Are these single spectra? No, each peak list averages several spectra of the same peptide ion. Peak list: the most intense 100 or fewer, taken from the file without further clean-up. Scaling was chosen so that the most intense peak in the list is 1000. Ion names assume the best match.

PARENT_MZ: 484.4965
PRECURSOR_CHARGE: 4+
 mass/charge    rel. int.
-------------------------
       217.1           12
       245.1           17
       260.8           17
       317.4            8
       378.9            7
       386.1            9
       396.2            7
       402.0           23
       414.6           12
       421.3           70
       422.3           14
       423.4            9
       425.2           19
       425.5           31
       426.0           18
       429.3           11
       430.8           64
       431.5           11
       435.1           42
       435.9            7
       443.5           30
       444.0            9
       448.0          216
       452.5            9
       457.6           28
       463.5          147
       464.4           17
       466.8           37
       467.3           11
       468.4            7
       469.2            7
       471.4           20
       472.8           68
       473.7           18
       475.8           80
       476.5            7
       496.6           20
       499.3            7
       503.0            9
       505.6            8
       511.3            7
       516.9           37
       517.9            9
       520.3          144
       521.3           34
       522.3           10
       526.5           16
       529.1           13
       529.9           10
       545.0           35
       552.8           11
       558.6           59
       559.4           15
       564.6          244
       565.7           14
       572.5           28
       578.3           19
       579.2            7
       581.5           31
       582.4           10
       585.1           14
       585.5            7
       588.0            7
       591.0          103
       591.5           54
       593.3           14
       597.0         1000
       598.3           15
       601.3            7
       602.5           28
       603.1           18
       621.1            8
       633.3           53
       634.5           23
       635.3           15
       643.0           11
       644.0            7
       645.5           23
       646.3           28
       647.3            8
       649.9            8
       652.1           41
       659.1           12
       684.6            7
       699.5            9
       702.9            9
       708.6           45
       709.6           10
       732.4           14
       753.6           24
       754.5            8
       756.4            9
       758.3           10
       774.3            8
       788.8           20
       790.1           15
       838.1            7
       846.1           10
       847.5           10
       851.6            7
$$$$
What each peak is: 421.3 y3, 422.3 y3 isotope, 516.9 y9^2, 520.3 y4, 521.3 y4 isotope, 545.0 b10^2, 564.6 y15^3, 581.5 y10^2, 597.0 y16^3 or b16^3, 602.5 b11^2, 633.3 y5, 645.5 y11^2, 646.3 b6, 647.3 b6 isotope, 652.1 b12^2, 708.6 b13^2, 753.6 y13^2
Suggested sequence: FPNATDKEGKDVLVC[+57.0215]NK (confidence 99%)
PTMs: carbamidomethylation on C15 | Elemental formula: C83H135N23O28S | Protein: Ovomucoid (P01005) | Location: 32-48

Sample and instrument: Species: Gallus gallus. Ion dissociation was performed by CID. Fragment tolerance: 0.5 m/z.